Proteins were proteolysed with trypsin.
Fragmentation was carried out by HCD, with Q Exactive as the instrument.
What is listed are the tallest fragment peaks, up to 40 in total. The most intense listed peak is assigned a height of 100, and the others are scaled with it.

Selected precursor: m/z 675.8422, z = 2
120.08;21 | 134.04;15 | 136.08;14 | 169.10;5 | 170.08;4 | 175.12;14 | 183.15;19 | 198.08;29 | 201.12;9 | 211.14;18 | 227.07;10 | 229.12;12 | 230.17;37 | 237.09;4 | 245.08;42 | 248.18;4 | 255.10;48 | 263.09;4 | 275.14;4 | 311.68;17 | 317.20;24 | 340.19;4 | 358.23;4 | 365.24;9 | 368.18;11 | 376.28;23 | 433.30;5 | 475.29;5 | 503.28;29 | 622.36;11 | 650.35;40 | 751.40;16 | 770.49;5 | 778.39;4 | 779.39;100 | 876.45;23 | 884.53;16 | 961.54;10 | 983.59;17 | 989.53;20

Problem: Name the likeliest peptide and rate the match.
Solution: (+229.16)-SWFEPLVED - near certain, 99%

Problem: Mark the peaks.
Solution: {"y1": 134.04, "y2": 263.09, "b1": 317.20, "b2": 503.28, "b3": 650.35, "b4": 779.39, "b5": 876.45, "b6": 989.53, "y2-18": 245.08, "a2": 475.29, "a3": 622.36, "a4": 751.40, "a6": 961.54, "int PL-28": 183.15, "int VE-28": 201.12, "int PL": 211.14, "int VE": 229.12, "int EPL": 340.19, "Imm-F": 120.08, "whole tag": 230.17}

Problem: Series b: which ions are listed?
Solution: b1, b2, b3, b4, b5 and b6.

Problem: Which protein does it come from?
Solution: Apolipoprotein E (APOE, P02649), residues 281 to 289.

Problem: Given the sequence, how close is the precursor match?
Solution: Theoretical m/z 675.8426; mass error -0.6 ppm.

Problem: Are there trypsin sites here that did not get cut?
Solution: No.